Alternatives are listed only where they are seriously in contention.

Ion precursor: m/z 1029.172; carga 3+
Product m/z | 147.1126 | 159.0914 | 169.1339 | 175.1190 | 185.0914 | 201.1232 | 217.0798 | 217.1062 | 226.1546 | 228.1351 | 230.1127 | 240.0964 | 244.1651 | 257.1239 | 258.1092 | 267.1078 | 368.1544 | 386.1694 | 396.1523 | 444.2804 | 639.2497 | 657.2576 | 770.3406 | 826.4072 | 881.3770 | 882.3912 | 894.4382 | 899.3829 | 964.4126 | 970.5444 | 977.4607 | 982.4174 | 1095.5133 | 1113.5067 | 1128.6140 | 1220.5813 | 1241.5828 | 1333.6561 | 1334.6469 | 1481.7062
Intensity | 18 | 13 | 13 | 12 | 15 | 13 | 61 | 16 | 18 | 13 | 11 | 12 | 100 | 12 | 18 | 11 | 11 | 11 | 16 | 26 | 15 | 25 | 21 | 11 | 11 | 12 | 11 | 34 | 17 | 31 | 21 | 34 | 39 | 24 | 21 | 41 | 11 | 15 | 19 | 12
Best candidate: EHENFLETIQEQQTTESAGQDLISIPK
Probability: 0.90
Other contenders: none close
PTMs: none
Molecular formula: C132H209N35O50
Theoretical neutral mass: 3084.4888 Da
Intensity explained: 70%
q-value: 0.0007
Protein's organism: Homo sapiens
Peak labels:
147.1126,y1+
244.1651,y2+
444.2804,y4+
970.5444,y9+
1128.6140,y11+
267.1078,b2+
396.1523,b3+
657.2576,b5+
770.3406,b6+
899.3829,b7+
1113.5067,b9+
1241.5828,b10+
226.1546,y2-H2O+
639.2497,b5-H2O+
881.3770,b7-H2O+
982.4174,b8-H2O+
1095.5133,b9-H2O+
368.1544,a3+
201.1232,internal-IS
217.0798,internal-ES
230.1127,internal-QT
240.0964,internal-QE-H2O
257.1239,internal-QQ
258.1092,internal-QE

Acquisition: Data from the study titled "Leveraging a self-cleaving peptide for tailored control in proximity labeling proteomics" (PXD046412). The analysed material came from Homo sapiens. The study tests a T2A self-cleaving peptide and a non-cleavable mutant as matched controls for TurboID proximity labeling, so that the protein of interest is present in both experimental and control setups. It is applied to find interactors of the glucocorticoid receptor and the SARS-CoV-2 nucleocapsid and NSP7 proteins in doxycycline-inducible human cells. Proteolysis: trypsin. MS instrument: Q Exactive HF. Where isotope peaks gave a fragment's charge, it was converted to its singly charged m/z.